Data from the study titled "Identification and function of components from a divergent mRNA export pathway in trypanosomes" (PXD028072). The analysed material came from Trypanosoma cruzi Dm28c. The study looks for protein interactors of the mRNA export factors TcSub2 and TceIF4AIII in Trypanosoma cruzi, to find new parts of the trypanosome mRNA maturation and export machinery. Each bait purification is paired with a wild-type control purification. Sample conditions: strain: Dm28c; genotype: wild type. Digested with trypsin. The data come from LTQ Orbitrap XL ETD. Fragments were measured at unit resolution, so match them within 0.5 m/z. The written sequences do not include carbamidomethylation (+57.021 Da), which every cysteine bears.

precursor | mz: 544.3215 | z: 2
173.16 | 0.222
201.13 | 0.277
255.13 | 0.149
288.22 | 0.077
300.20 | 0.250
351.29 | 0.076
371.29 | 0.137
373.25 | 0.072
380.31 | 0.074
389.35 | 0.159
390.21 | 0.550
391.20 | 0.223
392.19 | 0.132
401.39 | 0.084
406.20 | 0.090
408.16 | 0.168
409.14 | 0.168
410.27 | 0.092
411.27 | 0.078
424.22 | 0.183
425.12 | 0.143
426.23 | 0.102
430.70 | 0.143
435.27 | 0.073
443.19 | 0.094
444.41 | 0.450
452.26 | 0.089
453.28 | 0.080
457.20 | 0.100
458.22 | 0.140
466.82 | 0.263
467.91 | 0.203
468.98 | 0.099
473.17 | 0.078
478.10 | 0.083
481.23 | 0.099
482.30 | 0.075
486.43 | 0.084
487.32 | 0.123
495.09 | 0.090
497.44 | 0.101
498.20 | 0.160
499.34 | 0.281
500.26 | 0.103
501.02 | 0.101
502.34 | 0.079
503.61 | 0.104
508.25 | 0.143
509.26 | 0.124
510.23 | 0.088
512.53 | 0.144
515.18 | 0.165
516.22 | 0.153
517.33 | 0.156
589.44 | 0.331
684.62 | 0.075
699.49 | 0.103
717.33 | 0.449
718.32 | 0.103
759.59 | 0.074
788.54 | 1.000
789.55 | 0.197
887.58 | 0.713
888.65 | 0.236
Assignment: SLVAQSLIEK (0.99)
PTMs: none
Theoretical neutral mass: 1086.6285 Da
Mass error: -0.0 ppm
Share of listed intensity explained: 48%
Backbone bonds with an ion: 6 of 9
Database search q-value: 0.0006
From protein: Thymidylate kinase-like domain-containing protein (TCDM_14430, V5D316)
Residues: 65-74
Organism: Trypanosoma cruzi
Precursor neutral mass: 1086.628 Da
Residues the ladder does not order: S1-L2, I8-K10
Interpreted peaks:
ion	m/z
a2	173.16
b2	201.13
b3	300.20
b4	371.29
y3	389.35
y8-H2O++	435.27
y8++	444.41
b5-H2O	481.23
b5	499.34
b5 iso1	500.26
y4	502.34
y5	589.44
b7	699.49
y6	717.33
y6 iso1	718.32
y7	788.54
y7 iso1	789.55
y8	887.58
y8 iso1	888.65